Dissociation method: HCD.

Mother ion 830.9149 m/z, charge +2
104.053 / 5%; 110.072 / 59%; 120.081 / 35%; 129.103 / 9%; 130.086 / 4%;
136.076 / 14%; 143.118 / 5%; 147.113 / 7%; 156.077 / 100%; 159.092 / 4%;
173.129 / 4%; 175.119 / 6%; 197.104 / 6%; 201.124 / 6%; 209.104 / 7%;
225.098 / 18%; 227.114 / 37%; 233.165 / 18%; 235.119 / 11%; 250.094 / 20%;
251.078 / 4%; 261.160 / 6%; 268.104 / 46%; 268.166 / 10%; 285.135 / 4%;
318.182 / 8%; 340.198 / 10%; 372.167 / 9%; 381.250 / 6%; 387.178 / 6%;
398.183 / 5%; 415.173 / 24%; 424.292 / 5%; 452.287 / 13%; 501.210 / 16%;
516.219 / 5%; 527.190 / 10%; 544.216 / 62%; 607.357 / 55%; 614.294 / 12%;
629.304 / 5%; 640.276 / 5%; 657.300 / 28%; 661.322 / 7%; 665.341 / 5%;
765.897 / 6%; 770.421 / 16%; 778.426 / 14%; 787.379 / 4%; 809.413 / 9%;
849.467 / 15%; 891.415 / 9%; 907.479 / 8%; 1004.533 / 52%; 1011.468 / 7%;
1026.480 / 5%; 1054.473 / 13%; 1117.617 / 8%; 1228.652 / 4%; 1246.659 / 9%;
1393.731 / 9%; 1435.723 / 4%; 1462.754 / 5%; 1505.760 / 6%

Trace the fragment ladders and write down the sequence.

Charge 2+ and m/z 830.9149 put the neutral mass of the precursor at 1659.815 Da.

The y series is read from the C-terminus and starts from water plus a proton (19.018):
y1 156.077: +137.059 = H
y2 227.114: +71.037 = A
y3 340.198: +113.084 = L/I
y ion 607.357: +267.159 = residues left unassigned
y ion 770.421: +163.064 = Y
y ion 907.479: +137.058 = H
y ion 1004.533: +97.054 = P
y ion 1117.617: +113.084 = L/I
y ion 1246.659: +129.042 = E
y ion 1393.731: +147.072 = F
From the last y ion to the intact peptide (MH+): 267.09 = residues left unassigned

Here is the b series, read from the N-terminus and starting from a proton (1.007):
b ion 268.104: +267.097 = residues left unassigned
b ion 415.173: +147.069 = F
b ion 544.216: +129.043 = E
b ion 657.300: +113.084 = L/I
b ion 891.415: +234.115 = a gap that may be A + Y, or F + S, or H + P (this step gives no order)
b ion 1054.473: +163.058 = Y
b ion 1505.760: +451.287 = residues left unassigned
Mass difference, last b ion to MH+ minus H2O: 137.05 = H

Together the steps give [gap 267.097]FELPHY[gap 267.159]LAH, with each open stretch written as its mass. L = Leu or Ile.

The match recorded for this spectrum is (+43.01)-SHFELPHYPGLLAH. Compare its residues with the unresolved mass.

- (+43.01)-SH: calculated 267.097, observed 267.097
- PGL: calculated 267.158, observed 267.159
The peptide's calculated mass is 1659.816 Da.

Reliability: very high, 99%
Peak annotations: 110.07 is immonium H | 120.08 is immonium F | 136.08 is immonium Y | 156.08 is y1 | 209.10 is y2-H2O | 227.11 is y2 | 235.12 is PH internal | 250.09 is b2-H2O | 268.10 is b2 | 268.17 is PGL internal | 285.14 is HF internal | 340.20 is y3 | 381.25 is PGLL internal | 387.18 is a3 | 398.18 is PHY internal | 415.17 is b3 | 452.29 is PGLLA internal | 516.22 is a4 | 544.22 is b4 | 607.36 is y6 | 629.30 is a5 | 657.30 is b5 | 661.32 is b11^2 | 665.34 is PHYPGL internal | 765.90 is y13^2 | 770.42 is y7 | 891.42 is b7 | 907.48 is y8 | 1004.53 is y9 | 1026.48 is a8 | 1054.47 is b8 | 1117.62 is y10 | 1228.65 is y11-H2O | 1246.66 is y11 | 1393.73 is y12 | 1505.76 is b13